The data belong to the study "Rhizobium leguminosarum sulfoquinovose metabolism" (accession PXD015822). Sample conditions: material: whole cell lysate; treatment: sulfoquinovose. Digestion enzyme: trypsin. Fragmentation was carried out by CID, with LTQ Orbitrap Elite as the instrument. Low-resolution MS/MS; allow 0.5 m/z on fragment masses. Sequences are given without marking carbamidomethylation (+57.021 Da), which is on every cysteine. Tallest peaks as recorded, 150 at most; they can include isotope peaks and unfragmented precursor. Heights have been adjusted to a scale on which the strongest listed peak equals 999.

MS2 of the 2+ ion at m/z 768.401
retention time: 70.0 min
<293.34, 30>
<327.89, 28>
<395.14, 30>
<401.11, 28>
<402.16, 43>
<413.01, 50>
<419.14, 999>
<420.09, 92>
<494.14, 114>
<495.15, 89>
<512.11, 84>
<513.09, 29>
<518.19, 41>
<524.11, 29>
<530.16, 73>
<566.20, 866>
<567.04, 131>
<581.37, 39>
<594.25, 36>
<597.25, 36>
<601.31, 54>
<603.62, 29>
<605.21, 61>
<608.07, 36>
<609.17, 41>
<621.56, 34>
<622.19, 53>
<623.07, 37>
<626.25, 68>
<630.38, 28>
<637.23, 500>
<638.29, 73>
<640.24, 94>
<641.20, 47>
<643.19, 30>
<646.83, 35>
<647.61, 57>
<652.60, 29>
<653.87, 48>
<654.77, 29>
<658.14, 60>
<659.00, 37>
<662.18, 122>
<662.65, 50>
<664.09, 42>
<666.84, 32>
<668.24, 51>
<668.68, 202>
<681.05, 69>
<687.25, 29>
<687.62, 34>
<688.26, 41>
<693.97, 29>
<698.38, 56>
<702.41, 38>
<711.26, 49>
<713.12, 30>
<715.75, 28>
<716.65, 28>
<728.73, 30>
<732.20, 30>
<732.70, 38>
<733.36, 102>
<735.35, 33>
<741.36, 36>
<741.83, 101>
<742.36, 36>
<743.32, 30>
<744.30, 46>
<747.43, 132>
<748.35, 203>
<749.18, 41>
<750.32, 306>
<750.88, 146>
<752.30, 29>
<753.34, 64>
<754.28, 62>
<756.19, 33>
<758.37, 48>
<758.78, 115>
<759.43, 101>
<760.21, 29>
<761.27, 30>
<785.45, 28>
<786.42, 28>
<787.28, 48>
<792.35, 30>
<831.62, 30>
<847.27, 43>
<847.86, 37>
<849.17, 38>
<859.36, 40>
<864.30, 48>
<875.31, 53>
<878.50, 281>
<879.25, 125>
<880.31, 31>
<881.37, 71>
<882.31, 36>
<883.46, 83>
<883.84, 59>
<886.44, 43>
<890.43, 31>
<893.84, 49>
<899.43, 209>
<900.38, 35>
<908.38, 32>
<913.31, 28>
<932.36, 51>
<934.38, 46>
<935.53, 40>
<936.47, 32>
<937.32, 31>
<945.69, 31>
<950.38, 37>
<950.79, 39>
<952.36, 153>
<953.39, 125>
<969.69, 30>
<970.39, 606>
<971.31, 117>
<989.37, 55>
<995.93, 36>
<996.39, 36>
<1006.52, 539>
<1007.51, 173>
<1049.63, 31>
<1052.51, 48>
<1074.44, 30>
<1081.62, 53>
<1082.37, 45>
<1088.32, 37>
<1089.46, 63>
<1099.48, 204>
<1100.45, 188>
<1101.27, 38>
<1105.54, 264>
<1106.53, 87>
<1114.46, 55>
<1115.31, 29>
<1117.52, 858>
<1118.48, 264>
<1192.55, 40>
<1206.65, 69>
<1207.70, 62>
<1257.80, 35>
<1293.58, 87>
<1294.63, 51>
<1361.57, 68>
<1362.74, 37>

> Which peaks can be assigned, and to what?
y3 +PFR: 419.14
y4 +F: 566.20
y5 +A: 637.23
y7 +LQ: 878.50
y8 +Q: 1006.52
y9 +V: 1105.54
y10 +T: 1206.65
y11 +S: 1293.58
b6: 530.16
b9 +QLQ: 899.43
b10 +A: 970.39
b11 +F: 1117.52
b13 +PF: 1361.57
y3-H2O: 401.11
y3-NH3: 402.16
y6-H2O: 747.43
y6-NH3: 748.35
b6-H2O: 512.11
b7-H2O: 640.24
b8-H2O: 753.34
b9-H2O: 881.37
b10-H2O: 952.36
b11-H2O: 1099.48
parent-H2O(2+): 759.43
y3 iso1: 420.09
y4 iso1: 567.04
y5 iso1: 638.29
y6-NH3 iso1: 749.18
b9 iso1: 900.38
b10 iso1: 971.31
y8 iso1: 1007.51
y9 iso1: 1106.53
b11 iso1: 1118.48
y10 iso1: 1207.70
y11 iso1: 1294.63
b13 iso1: 1362.74

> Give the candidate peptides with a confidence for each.
GGQSTVQLQAFPFR
Probability correct: 99%

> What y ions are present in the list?
y3, y4, y5, y7, y8, y9, y10 and y11.

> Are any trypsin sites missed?
No.

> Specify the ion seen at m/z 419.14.
You are looking at y3 at m/z 419.14, which corresponds to the last 3 residues (PFR), charge 1+.